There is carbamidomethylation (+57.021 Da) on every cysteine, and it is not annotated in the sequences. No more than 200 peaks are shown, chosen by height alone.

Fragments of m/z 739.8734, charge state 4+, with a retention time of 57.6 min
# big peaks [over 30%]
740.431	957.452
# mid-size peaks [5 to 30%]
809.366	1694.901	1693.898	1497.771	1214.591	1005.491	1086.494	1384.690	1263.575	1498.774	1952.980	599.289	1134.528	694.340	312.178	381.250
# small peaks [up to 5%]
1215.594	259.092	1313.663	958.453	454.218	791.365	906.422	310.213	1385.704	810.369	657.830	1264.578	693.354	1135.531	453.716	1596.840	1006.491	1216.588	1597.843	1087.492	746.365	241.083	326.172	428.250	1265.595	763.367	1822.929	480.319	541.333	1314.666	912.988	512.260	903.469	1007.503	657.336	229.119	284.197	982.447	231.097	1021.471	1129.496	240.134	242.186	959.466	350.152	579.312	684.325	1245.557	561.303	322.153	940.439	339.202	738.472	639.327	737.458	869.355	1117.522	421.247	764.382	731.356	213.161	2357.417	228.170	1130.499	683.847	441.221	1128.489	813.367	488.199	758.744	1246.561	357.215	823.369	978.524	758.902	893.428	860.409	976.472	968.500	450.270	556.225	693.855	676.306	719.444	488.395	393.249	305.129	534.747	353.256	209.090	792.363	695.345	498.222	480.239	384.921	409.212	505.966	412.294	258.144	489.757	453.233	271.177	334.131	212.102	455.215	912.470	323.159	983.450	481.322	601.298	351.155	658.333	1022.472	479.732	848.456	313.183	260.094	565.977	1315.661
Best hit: [Gln->pyro-Glu]-QPLKEDDPVEEPVIAVKEPNFSAEHR, 0.99
Calculated monoisotopic mass: 2955.4614 Da
Precursor error: +1.0 ppm
Bonds covered: 22 of 25
From protein: HECT-type E3 ubiquitin transferase (SMACR_06263, A0A8S8ZDN5)
Species: Sordaria macrospora
Neutral mass: 2955.464 Da
Stretches of unproven order: Q1-P2, L3-K4, H25-R26
Ion assignments:
209.09  b2
212.10  int. PN
213.16  int. VI
228.17  int. VK
229.12  int. VE
231.10  int. EE-CO
240.13  int. KE-H2O
241.08  int. EE-H2O
242.19  int. LK
258.14  int. KE
259.09  int. EE
260.09  int. EE 13C
284.20  int. VIA
310.21  int. PVI
312.18  y2
313.18  y2 13C
326.17  int. PVE
339.20  int. VKE-H2O
357.22  int. VKE
381.25  int. PVIA
412.29  int. IAVK
428.25  int. AVKE
441.22  y3
450.27  b4
453.72  b8 2+
455.22  int. PVEE
480.32  int. PVIAV
481.32  int. PVIAV 13C
488.20  int. KEDD
512.26  y4
534.75  y9-H2O 2+
561.30  b5-H2O
579.31  b5
599.29  y5
657.34  y11 2+
683.85  y12-H2O 2+
684.33  y12-NH3 2+
694.34  b6
695.35  b6 13C
746.37  y6
791.37  b7-H2O
792.36  b7-H2O 13C
809.37  b7
810.37  b7 13C
860.41  y7
903.47  y16-NH3 2+
906.42  b8
940.44  y8-NH3
957.45  y8
958.45  y8 13C
1005.49  b9
1006.49  b9 13C
1007.50  b9 13C2
1086.49  y9
1087.49  y9 13C
1117.52  b10-NH3
1134.53  b10
1135.53  b10 13C
1214.59  y10
1215.59  y10 13C
1216.59  y10 13C2
1245.56  b11-H2O
1246.56  b11-H2O 13C
1263.58  b11
1264.58  b11 13C
1313.66  y11
1314.67  y11 13C
1315.66  y11 13C2
1384.69  y12
1385.70  y12 13C
1497.77  y13
1498.77  y13 13C
1596.84  y14
1597.84  y14 13C
1693.90  y15
1694.90  y15 13C
1822.93  y16

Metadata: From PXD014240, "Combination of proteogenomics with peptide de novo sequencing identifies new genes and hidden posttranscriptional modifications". The biological source of the sample is Sordaria macrospora. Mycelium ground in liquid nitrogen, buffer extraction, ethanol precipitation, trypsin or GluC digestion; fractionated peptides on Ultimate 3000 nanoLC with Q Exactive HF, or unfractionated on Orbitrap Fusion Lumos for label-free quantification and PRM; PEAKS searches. Conditions of this sample: strain: R19027 (wild type); genotype: wild type; genome: PRJNA391581; material: mycelium; time: 7 days; medium: BMM liquid medium; method: trypsin digestion, pH 8. Enzyme: trypsin.